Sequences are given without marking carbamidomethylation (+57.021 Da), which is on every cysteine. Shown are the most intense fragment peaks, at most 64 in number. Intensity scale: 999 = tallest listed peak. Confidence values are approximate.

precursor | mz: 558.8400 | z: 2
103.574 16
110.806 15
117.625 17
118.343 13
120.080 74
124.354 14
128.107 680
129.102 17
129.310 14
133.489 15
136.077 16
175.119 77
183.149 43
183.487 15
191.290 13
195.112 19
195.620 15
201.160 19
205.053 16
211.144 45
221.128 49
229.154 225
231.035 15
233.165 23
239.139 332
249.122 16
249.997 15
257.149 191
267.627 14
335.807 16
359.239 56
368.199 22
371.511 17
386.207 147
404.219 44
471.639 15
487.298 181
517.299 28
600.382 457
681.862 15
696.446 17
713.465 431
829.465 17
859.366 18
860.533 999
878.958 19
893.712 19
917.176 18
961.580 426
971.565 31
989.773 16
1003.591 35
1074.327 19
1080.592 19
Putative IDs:
  [Acetyl]-ITFLLQAIR - firm, 99%
Elemental formula: C53H89N13O13
Calculated mass: 1115.6703 Da
Error: -4.3 ppm
Protein's organism: Homo sapiens
Precursor neutral mass: 1115.665 Da
Order not shown by the fragments: A7-I8
Peak labels: Imm-F (120.080) | a1+ (128.107) | y1+ (175.119) | int(TF-CO) (221.128) | a2+ (229.154) | b2-H2O+ (239.139) | int(TF) (249.122) | b2+ (257.149) | y3+ (359.239) | b3-H2O+ (386.207) | b3+ (404.219) | y4+ (487.298) | b4+ (517.299) | y5+ (600.382) | y6+ (713.465) | y7+ (860.533) | y8+ (961.580)

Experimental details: Sample from Homo sapiens. The digesting enzyme was trypsin. Ion dissociation was performed by HCD.